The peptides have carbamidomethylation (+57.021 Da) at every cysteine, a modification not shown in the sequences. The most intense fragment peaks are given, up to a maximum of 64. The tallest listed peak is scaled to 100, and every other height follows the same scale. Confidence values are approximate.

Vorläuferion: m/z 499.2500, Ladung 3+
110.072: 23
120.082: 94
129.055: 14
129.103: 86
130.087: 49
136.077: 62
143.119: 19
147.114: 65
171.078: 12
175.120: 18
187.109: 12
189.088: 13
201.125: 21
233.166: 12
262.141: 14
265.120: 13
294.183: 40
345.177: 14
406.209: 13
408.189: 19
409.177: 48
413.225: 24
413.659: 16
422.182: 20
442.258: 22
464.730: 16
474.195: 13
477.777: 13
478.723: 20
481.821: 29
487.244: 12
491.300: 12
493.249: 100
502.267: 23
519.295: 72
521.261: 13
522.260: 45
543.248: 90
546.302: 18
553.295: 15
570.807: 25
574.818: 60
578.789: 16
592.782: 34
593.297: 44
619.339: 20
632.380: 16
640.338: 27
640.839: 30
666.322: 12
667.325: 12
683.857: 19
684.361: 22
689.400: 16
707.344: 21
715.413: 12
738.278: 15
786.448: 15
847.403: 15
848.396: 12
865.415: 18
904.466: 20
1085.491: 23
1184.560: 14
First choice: ESMGHRYIEVFK (0.90)
Modified residues: none
Explained intensity: 53%
Cleavages seen: 7 of 11
Protein match: Heterogeneous nuclear ribonucleoprotein F (HNRNPF, P52597)
Position in protein: 76-87
Precursor neutral mass: 1494.728 Da
Residues whose order the peaks leave open: R6-V10
Assigned peaks:
110.072: 23 imm. H
120.082: 94 imm. F
129.055: 14 unknown
129.103: 86 y1-H2O
130.087: 49 y1-NH3
136.077: 62 imm. Y
143.119: 19 unknown
147.114: 65 y1
171.078: 12 unknown
175.120: 18 unknown
187.109: 12 unknown
189.088: 13 a2
201.125: 21 unknown
233.166: 12 unknown
262.141: 14 unknown
265.120: 13 unknown
294.183: 40 y2
345.177: 14 unknown
406.209: 13 unknown
408.189: 19 unknown
409.177: 48 unknown
413.225: 24 unknown
413.659: 16 unknown
422.182: 20 b7-H2O^2
442.258: 22 unknown
464.730: 16 unknown
474.195: 13 unknown
477.777: 13 y7^2
478.723: 20 b8-H2O^2
481.821: 29 unknown
487.244: 12 unknown
491.300: 12 unknown
493.249: 100 p-H2O^3
502.267: 23 unknown
519.295: 72 unknown
521.261: 13 unknown
522.260: 45 unknown
543.248: 90 b9-H2O^2
546.302: 18 y8^2
553.295: 15 unknown
570.807: 25 unknown
574.818: 60 y9^2
578.789: 16 unknown
592.782: 34 b10-H2O^2
593.297: 44 unknown
619.339: 20 unknown
632.380: 16 unknown
640.338: 27 y10^2
640.839: 30 y10^2 M+1
666.322: 12 b11-H2O^2
667.325: 12 unknown
683.857: 19 y11^2
684.361: 22 y11^2 M+1
689.400: 16 unknown
707.344: 21 unknown
715.413: 12 unknown
738.278: 15 unknown
786.448: 15 unknown
847.403: 15 unknown
848.396: 12 unknown
865.415: 18 unknown
904.466: 20 unknown
1085.491: 23 b9-H2O
1184.560: 14 b10-H2O

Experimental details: The origin of the sample is Homo sapiens. The proteins had been digested by trypsin. Fragmentation mode: HCD.